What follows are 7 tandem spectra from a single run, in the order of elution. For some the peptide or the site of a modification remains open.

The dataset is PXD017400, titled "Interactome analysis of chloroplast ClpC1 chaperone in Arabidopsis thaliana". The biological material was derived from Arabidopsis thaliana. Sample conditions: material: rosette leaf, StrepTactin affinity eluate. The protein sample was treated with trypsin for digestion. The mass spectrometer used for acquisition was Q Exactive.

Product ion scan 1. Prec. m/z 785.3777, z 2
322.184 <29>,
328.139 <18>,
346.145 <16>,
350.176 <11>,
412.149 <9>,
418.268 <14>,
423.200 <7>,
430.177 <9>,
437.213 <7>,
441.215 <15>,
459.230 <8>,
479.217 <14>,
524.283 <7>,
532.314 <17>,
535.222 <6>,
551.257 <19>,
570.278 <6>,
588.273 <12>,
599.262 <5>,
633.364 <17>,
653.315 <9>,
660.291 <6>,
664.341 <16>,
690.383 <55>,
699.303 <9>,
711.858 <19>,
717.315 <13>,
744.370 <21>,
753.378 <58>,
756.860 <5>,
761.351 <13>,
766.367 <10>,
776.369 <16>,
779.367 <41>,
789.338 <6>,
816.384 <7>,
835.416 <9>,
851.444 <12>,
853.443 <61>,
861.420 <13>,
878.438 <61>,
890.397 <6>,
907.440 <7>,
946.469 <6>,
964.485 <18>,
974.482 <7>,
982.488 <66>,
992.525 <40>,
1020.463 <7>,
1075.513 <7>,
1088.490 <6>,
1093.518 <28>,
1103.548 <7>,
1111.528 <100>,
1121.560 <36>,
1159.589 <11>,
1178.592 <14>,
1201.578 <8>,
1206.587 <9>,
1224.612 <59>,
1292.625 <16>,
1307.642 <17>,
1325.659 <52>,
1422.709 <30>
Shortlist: none found

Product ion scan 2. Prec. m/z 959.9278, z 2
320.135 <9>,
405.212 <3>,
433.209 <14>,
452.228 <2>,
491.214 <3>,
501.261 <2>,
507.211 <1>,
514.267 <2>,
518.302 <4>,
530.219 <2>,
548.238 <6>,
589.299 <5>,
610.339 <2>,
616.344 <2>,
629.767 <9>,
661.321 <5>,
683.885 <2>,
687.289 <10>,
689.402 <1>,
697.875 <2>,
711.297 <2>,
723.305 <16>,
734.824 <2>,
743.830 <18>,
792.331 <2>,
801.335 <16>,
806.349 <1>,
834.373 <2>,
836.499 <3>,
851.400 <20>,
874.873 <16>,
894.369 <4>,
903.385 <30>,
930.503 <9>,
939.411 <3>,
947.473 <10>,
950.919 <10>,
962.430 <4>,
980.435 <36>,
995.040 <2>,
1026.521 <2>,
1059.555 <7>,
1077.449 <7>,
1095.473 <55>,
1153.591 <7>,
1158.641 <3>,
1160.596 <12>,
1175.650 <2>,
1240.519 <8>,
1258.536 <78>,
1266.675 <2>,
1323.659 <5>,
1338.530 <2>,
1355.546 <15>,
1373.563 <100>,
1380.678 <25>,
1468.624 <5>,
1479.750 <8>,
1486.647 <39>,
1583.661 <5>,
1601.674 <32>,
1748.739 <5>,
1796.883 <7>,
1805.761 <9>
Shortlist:
1. IGFDLDYDEKD(-18.01)SSYNR, probability 55%
2. IGFDLDYDEKDS(-18.01)SYNR, probability 15%
3. IGFDLDYDEKDSS(-18.01)YNR, probability 15%
Fragment annotation (top candidate):
320.135 <9> unknown,
405.212 <3> a4,
433.209 <14> b4,
452.228 <2> y3,
491.214 <3> int. FDLD,
501.261 <2> unknown,
507.211 <1> int. DLDY,
514.267 <2> unknown,
518.302 <4> unknown,
530.219 <2> unknown,
548.238 <6> y9++,
589.299 <5> unknown,
610.339 <2> unknown,
616.344 <2> unknown,
629.767 <9> y10++,
661.321 <5> b6,
683.885 <2> unknown,
687.289 <10> y11++,
689.402 <1> unknown,
697.875 <2> unknown,
711.297 <2> unknown,
723.305 <16> y6,
734.824 <2> y12-H2O++,
743.830 <18> y12++,
792.331 <2> y13-H2O++,
801.335 <16> y13++,
806.349 <1> unknown,
834.373 <2> y7-NH3,
836.499 <3> unknown,
851.400 <20> y7,
874.873 <16> y14++,
894.369 <4> unknown,
903.385 <30> y15++,
930.503 <9> unknown,
939.411 <3> b8,
947.473 <10> unknown,
950.919 <10> precursor-H2O++,
962.430 <4> y8-H2O,
980.435 <36> y8,
995.040 <2> unknown,
1026.521 <2> unknown,
1059.555 <7> unknown,
1077.449 <7> unknown,
1095.473 <55> y9,
1153.591 <7> unknown,
1158.641 <3> unknown,
1160.596 <12> unknown,
1175.650 <2> unknown,
1240.519 <8> y10-H2O,
1258.536 <78> y10,
1266.675 <2> unknown,
1323.659 <5> unknown,
1338.530 <2> unknown,
1355.546 <15> y11-H2O,
1373.563 <100> y11,
1380.678 <25> unknown,
1468.624 <5> y12-H2O,
1479.750 <8> unknown,
1486.647 <39> y12,
1583.661 <5> y13-H2O,
1601.674 <32> y13,
1748.739 <5> y14,
1796.883 <7> unknown,
1805.761 <9> y15

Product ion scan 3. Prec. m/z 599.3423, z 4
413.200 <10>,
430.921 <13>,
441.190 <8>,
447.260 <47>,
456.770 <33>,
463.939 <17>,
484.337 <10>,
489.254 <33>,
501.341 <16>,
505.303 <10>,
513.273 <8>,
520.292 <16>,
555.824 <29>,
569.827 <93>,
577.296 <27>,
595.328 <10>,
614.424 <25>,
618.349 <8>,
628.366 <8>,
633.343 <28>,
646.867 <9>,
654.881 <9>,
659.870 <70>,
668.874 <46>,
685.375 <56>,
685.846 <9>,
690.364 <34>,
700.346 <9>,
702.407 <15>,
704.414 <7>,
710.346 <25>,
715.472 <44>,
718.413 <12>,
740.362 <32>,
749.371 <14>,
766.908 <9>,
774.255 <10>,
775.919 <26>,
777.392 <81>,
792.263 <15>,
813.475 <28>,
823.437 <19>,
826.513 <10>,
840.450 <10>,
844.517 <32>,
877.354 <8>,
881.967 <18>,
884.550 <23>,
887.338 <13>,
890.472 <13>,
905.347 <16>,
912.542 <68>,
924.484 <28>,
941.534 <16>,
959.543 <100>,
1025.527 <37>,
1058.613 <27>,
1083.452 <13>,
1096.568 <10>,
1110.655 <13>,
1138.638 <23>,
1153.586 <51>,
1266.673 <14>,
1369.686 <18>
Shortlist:
1. (+57.02)-RFQPVKVPEPTVDETIQILK, probability 45%
Fragment annotation:
413.200 <10> unknown,
430.921 <13> unknown,
441.190 <8> unknown,
447.260 <47> unknown,
456.770 <33> b7++,
463.939 <17> unknown,
484.337 <10> unknown,
489.254 <33> b3,
501.341 <16> y4,
505.303 <10> b8++,
513.273 <8> unknown,
520.292 <16> unknown,
555.824 <29> unknown,
569.827 <93> b9++,
577.296 <27> unknown,
595.328 <10> unknown,
614.424 <25> y5,
618.349 <8> b10++,
628.366 <8> unknown,
633.343 <28> unknown,
646.867 <9> unknown,
654.881 <9> unknown,
659.870 <70> b11-H2O++,
668.874 <46> b11++,
685.375 <56> b5,
685.846 <9> unknown,
690.364 <34> unknown,
700.346 <9> unknown,
702.407 <15> unknown,
704.414 <7> unknown,
710.346 <25> unknown,
715.472 <44> y6,
718.413 <12> b12++,
740.362 <32> unknown,
749.371 <14> unknown,
766.908 <9> b13-H2O++,
774.255 <10> unknown,
775.919 <26> b13++,
777.392 <81> unknown,
792.263 <15> unknown,
813.475 <28> b6,
823.437 <19> unknown,
826.513 <10> y7-H2O,
840.450 <10> b14++,
844.517 <32> y7,
877.354 <8> unknown,
881.967 <18> b15-H2O++,
884.550 <23> a7,
887.338 <13> unknown,
890.472 <13> unknown,
905.347 <16> unknown,
912.542 <68> b7,
924.484 <28> unknown,
941.534 <16> y8-H2O,
959.543 <100> y8,
1025.527 <37> unknown,
1058.613 <27> y9,
1083.452 <13> unknown,
1096.568 <10> unknown,
1110.655 <13> unknown,
1138.638 <23> b9,
1153.586 <51> unknown,
1266.673 <14> unknown,
1369.686 <18> unknown

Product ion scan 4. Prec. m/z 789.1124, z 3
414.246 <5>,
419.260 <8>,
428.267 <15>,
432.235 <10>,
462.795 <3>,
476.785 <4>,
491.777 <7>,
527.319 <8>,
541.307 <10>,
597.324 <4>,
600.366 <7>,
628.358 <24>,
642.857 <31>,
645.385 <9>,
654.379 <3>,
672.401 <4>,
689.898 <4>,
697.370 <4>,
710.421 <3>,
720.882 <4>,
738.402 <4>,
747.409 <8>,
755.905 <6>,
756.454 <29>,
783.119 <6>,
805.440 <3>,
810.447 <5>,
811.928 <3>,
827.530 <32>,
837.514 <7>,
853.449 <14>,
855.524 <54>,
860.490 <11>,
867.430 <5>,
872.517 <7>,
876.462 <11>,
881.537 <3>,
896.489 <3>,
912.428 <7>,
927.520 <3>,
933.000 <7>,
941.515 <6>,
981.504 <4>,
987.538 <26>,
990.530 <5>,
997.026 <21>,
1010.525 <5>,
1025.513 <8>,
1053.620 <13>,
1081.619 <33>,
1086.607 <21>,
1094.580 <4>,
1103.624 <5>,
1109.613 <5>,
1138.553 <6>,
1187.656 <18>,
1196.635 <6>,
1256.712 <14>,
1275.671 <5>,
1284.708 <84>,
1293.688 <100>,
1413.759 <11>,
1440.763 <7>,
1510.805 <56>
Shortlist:
1. RFQPVKVPEPTVDET(+27.99)IQILK, probability 90%
Calculated mass: 2364.3053 Da
Precursor error: +4.3 ppm
Matched intensity: 67%
Protein's organism: Arabidopsis thaliana
Fragment annotation:
414.246 <5> unknown,
419.260 <8> b7-H2O++,
428.267 <15> b7++,
432.235 <10> b3,
462.795 <3> unknown,
476.785 <4> unknown,
491.777 <7> unknown,
527.319 <8> unknown,
541.307 <10> b9++,
597.324 <4> unknown,
600.366 <7> a5,
628.358 <24> b5,
642.857 <31> y11++,
645.385 <9> unknown,
654.379 <3> unknown,
672.401 <4> unknown,
689.898 <4> b12++,
697.370 <4> unknown,
710.421 <3> unknown,
720.882 <4> unknown,
738.402 <4> b13-H2O++,
747.409 <8> b13++,
755.905 <6> y13++,
756.454 <29> b6,
783.119 <6> unknown,
805.440 <3> y14++,
810.447 <5> unknown,
811.928 <3> b14++,
827.530 <32> a7,
837.514 <7> b7-H2O,
853.449 <14> unknown,
855.524 <54> b7,
860.490 <11> y15-H2O++,
867.430 <5> unknown,
872.517 <7> y7,
876.462 <11> b15++,
881.537 <3> unknown,
896.489 <3> unknown,
912.428 <7> unknown,
927.520 <3> unknown,
933.000 <7> b16++,
941.515 <6> unknown,
981.504 <4> unknown,
987.538 <26> y8,
990.530 <5> unknown,
997.026 <21> b17++,
1010.525 <5> unknown,
1025.513 <8> unknown,
1053.620 <13> a9,
1081.619 <33> b9,
1086.607 <21> y9,
1094.580 <4> unknown,
1103.624 <5> unknown,
1109.613 <5> unknown,
1138.553 <6> unknown,
1187.656 <18> y10,
1196.635 <6> unknown,
1256.712 <14> unknown,
1275.671 <5> unknown,
1284.708 <84> y11,
1293.688 <100> unknown,
1413.759 <11> y12,
1440.763 <7> unknown,
1510.805 <56> y13

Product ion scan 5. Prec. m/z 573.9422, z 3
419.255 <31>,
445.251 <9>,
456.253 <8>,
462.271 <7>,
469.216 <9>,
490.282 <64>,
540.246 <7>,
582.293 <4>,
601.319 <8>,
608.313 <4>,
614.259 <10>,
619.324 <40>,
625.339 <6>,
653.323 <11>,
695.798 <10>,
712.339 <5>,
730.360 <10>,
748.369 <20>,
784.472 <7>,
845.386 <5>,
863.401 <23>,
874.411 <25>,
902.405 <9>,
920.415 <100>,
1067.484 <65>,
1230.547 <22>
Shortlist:
1. ALAAYYFGS(+27.99)EEAMIR, probability 40%
Fragment annotation:
419.255 <31> unknown,
445.251 <9> unknown,
456.253 <8> unknown,
462.271 <7> unknown,
469.216 <9> unknown,
490.282 <64> y4,
540.246 <7> unknown,
582.293 <4> unknown,
601.319 <8> y5-H2O,
608.313 <4> unknown,
614.259 <10> unknown,
619.324 <40> y5,
625.339 <6> unknown,
653.323 <11> unknown,
695.798 <10> unknown,
712.339 <5> unknown,
730.360 <10> y6-H2O,
748.369 <20> y6,
784.472 <7> unknown,
845.386 <5> y7-H2O,
863.401 <23> y7,
874.411 <25> unknown,
902.405 <9> y8-H2O,
920.415 <100> y8,
1067.484 <65> y9,
1230.547 <22> unknown

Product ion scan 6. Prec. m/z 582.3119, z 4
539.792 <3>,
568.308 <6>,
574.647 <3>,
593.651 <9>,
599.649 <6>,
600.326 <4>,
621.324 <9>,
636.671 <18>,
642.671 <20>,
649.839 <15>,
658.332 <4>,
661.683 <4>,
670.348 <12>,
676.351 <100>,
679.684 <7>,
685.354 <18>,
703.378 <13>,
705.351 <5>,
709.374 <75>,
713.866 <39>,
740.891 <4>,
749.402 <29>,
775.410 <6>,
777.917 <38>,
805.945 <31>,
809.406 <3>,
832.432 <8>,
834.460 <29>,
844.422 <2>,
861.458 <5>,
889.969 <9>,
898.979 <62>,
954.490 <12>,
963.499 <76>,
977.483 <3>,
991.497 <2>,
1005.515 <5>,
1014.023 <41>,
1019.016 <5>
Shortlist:
1. SLVTEELKQYFRPE(+57.02)FLNR, probability 35%
2. SLVTEELK(+57.02)QYFRPEFLNR, probability 15%
3. SLVTEE(+57.02)LKQYFRPEFLNR, probability 15%
Fragment annotation (top candidate):
539.792 <3> unknown,
568.308 <6> y8++,
574.647 <3> unknown,
593.651 <9> unknown,
599.649 <6> y13+++,
600.326 <4> unknown,
621.324 <9> unknown,
636.671 <18> unknown,
642.671 <20> y14+++,
649.839 <15> y9++,
658.332 <4> unknown,
661.683 <4> unknown,
670.348 <12> unknown,
676.351 <100> y15+++,
679.684 <7> unknown,
685.354 <18> unknown,
703.378 <13> unknown,
705.351 <5> y10-NH3++,
709.374 <75> y16+++,
713.866 <39> y10++,
740.891 <4> unknown,
749.402 <29> unknown,
775.410 <6> unknown,
777.917 <38> y11++,
805.945 <31> unknown,
809.406 <3> unknown,
832.432 <8> y6,
834.460 <29> y12++,
844.422 <2> unknown,
861.458 <5> unknown,
889.969 <9> y13-H2O++,
898.979 <62> y13++,
954.490 <12> b15-NH3++,
963.499 <76> y14++,
977.483 <3> unknown,
991.497 <2> unknown,
1005.515 <5> y15-NH3++,
1014.023 <41> y15++,
1019.016 <5> unknown

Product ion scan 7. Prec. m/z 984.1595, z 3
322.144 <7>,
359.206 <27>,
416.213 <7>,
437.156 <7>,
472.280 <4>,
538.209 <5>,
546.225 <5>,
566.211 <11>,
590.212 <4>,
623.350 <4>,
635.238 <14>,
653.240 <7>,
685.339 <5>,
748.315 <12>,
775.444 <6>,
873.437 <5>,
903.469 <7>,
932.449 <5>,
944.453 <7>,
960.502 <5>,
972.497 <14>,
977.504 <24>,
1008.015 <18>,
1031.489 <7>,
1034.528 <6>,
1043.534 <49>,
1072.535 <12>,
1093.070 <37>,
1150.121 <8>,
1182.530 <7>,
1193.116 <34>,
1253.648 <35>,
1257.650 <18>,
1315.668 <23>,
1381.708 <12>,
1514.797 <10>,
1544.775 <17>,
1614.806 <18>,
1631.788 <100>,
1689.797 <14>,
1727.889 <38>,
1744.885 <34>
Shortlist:
1. (+57.02)-YTDESLVAAAQLSYQYISDRFLPDK, probability 65%
2. YTD(+57.02)ESLVAAAQLSYQYISDRFLPDK, probability 5%
Fragment annotation (top candidate):
322.144 <7> b2,
359.206 <27> unknown,
416.213 <7> unknown,
437.156 <7> unknown,
472.280 <4> y4,
538.209 <5> unknown,
546.225 <5> unknown,
566.211 <11> b4,
590.212 <4> unknown,
623.350 <4> unknown,
635.238 <14> b5-H2O,
653.240 <7> b5,
685.339 <5> unknown,
748.315 <12> b6-H2O,
775.444 <6> y6,
873.437 <5> y7-NH3,
903.469 <7> unknown,
932.449 <5> unknown,
944.453 <7> unknown,
960.502 <5> unknown,
972.497 <14> y16++,
977.504 <24> y8,
1008.015 <18> y17++,
1031.489 <7> unknown,
1034.528 <6> y18-H2O++,
1043.534 <49> y18++,
1072.535 <12> unknown,
1093.070 <37> y19++,
1150.121 <8> unknown,
1182.530 <7> unknown,
1193.116 <34> y21++,
1253.648 <35> y10,
1257.650 <18> y22++,
1315.668 <23> unknown,
1381.708 <12> y11,
1514.797 <10> unknown,
1544.775 <17> y12,
1614.806 <18> unknown,
1631.788 <100> y13,
1689.797 <14> unknown,
1727.889 <38> unknown,
1744.885 <34> y14